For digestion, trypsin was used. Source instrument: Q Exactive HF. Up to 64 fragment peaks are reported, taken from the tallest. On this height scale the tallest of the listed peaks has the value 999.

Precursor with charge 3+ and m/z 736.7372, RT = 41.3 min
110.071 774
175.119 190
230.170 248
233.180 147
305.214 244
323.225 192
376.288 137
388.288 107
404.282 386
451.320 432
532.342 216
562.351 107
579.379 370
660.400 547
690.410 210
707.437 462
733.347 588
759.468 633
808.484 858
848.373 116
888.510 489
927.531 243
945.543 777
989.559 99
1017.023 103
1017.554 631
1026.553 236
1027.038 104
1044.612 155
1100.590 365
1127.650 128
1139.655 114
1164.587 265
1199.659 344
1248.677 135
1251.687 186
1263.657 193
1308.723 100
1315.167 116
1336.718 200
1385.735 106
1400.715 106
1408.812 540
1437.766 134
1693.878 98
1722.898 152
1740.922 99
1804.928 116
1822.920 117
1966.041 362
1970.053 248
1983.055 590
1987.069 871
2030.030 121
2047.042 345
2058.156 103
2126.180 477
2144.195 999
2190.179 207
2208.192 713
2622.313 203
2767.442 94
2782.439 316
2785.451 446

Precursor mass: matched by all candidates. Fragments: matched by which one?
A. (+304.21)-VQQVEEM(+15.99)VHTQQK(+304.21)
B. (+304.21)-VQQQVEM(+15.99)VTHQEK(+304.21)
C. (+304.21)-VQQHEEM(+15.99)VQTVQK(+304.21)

(+304.21)-VQQVEEM(+15.99)VHTQQK(+304.21), listed as A. The matched b and y ions number 16 for A, 5 for B and 6 for C.

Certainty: 99%
Annotation:
110.07 → immonium H
305.21 → tag ion
376.29 → a1
404.28 → b1
451.32 → y1
532.34 → b2
562.35 → y2-NH3
579.38 → y2
660.40 → b3
690.41 → y3-NH3
707.44 → y3
759.47 → b4
808.48 → y4
888.51 → b5
927.53 → y5-H2O
945.54 → y5
989.56 → a6
1017.55 → b6
1044.61 → y6
1100.59 → b7-CH4SO
1127.65 → y7-CH4SO
1164.59 → b7
1199.66 → b8-CH4SO
1263.66 → b8
1336.72 → b9-CH4SO
1385.74 → y9-CH4SO
1400.72 → b9
1437.77 → b10-CH4SO
1693.88 → b12-CH4SO
1740.92 → y12-CH4SO
1804.93 → y12
2208.19 → precursor